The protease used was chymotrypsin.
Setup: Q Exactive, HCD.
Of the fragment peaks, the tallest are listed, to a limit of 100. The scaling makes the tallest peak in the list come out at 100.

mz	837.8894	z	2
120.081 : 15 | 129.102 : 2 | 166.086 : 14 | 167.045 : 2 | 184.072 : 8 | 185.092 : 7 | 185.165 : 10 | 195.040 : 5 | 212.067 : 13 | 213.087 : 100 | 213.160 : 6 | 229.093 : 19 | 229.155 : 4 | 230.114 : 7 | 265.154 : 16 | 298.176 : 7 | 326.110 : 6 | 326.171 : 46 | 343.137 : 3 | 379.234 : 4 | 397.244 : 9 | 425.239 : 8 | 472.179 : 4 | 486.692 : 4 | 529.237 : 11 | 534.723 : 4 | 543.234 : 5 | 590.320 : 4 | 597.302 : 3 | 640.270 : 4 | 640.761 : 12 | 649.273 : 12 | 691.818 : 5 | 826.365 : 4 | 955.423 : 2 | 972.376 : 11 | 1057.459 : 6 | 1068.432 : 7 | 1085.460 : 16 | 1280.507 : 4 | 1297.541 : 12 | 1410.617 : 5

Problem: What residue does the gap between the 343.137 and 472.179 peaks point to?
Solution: A gap of 129.042 fits glutamate (E), residue mass 129.043.

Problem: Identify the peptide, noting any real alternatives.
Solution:
- NNNENDRDLPDLVF [99%]

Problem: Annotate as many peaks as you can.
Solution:
imm. F	120.081
y1	166.086
int. PD-CO	185.092
int. LV-CO	185.165
b2-NH3	212.067
int. PD	213.087
int. LV	213.160
b2	229.093
y2	265.154
b3-NH3	326.110
int. DLP	326.171
b3	343.137
int. PDLV	425.239
b4	472.179
b8++	486.692
b9-NH3++	534.723
b9++	543.234
y5	590.320
b11-H2O++	640.270
b11-NH3++	640.761
b11++	649.273
b8	972.376
a9	1057.459
b9-NH3	1068.432
b9	1085.460
b11-NH3	1280.507
b11	1297.541
b12	1410.617

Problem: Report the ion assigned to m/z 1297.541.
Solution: The peak at m/z 1297.541 is the ion b11, which here means the first 11 residues (NNNENDRDLPD), charge 1+.